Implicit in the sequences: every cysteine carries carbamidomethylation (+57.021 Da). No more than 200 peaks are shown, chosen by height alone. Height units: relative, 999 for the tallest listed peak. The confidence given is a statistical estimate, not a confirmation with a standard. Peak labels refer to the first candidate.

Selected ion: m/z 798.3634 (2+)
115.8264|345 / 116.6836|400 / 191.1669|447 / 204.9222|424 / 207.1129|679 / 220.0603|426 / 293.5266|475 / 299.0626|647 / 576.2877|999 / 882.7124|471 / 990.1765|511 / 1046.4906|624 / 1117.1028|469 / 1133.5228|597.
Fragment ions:
m/z 576.29: y4
m/z 1046.49: y9
m/z 1133.52: y10
m/z 207.11: a2
Proposed peptides:
1. AYNNSGGENITWNR | toss-up, 60%
Precursor neutral mass: 1594.712 Da

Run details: The sample derives from Flavobacterium johnsoniae. Sample details: strain: CJ1827 (streptomycin-resistant derivative of ATCC 17061); material: cell lysate; medium: Casitone Yeast Extract (CYE); extract: anti-GFP co-immunoprecipitation after DSSO cross-linking. Digest: trypsin. Acquisition instrument: Q Exactive Plus. Multiply charged fragments may be listed at their singly charged m/z, since the data were charge-deconvoluted.